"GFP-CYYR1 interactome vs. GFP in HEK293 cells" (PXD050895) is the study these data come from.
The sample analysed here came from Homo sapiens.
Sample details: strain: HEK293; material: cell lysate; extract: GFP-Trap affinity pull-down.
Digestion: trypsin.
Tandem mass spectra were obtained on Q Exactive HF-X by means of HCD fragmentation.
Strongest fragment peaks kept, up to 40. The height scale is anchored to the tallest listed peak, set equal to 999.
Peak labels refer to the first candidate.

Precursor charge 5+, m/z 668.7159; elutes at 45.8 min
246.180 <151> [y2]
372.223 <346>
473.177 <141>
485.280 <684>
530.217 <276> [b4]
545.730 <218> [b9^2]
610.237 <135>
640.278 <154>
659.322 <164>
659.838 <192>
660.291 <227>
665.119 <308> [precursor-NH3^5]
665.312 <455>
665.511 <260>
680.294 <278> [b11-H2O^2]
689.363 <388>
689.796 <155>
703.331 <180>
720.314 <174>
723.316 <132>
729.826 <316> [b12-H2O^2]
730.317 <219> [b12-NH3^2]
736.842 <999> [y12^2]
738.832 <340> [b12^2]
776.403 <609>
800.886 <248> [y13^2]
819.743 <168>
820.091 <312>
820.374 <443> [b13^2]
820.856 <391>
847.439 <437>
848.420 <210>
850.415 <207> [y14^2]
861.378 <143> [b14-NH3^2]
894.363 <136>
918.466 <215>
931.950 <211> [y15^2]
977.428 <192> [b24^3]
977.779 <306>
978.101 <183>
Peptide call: REEDGHTHQWTVYVKPYRNEDMSAYVK via the M+1 peak
Conf.: moderate, 65%
Next best: REEDGHTHQ[Deamidated]WTVYVKPYRNEDMSAYVK (very weak, 15%)
A deamidated peptide is hard to tell from a heavier isotope of the unmodified one.
Protein match: YEATS domain-containing protein 4 (YEATS4, O95619); Residues: 38-64; Neutral mass: 3338.543 Da (M+1 peak)